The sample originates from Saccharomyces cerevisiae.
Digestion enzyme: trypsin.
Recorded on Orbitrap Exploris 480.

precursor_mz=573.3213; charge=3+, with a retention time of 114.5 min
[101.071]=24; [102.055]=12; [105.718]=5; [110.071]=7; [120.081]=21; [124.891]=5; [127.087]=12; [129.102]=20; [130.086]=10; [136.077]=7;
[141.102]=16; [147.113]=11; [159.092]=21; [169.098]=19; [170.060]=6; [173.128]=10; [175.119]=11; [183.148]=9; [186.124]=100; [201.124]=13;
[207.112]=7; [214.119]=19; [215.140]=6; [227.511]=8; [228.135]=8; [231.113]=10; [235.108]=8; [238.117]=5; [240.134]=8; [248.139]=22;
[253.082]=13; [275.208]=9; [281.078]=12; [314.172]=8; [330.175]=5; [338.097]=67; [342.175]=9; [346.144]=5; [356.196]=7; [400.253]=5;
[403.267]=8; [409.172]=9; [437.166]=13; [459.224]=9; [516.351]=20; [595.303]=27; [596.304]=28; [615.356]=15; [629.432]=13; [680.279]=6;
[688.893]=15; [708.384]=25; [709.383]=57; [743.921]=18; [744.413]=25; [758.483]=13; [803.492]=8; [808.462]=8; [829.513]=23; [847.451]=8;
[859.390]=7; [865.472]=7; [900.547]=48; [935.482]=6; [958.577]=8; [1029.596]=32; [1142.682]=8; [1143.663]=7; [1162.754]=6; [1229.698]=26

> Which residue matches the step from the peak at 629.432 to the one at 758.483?
Difference 129.051, in line with glutamate (E) (residue mass 129.043).

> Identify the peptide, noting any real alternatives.
NVQFSLEAAEILQKK
Probability: 0.99
Also possible: none in contention

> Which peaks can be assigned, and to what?
y_1 = 147.113; y_2 = 275.208; y_3 = 403.267; y_4 = 516.351; y_5 = 629.432; y_6 = 758.483; y_7 = 829.513; y_8 = 900.547; y_9 = 1029.596; y_10 = 1142.682; y_11 = 1229.698; y_11++ = 615.356; y_12++ = 688.893; b_2 = 214.119; b_3 = 342.175; y_1-H2O = 129.102; y_1-NH3 = 130.086; y_13-H2O++ = 743.921; y_13-NH3++ = 744.413; a_2 = 186.124; internal-SL-CO = 173.128; internal-SL = 201.124; internal-FS-CO = 207.112; internal-VQ = 228.135; internal-FS = 235.108; internal-LEA = 314.172; Q immonium = 101.071; E immonium = 102.055; F immonium = 120.081

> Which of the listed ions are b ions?
b2 and b3.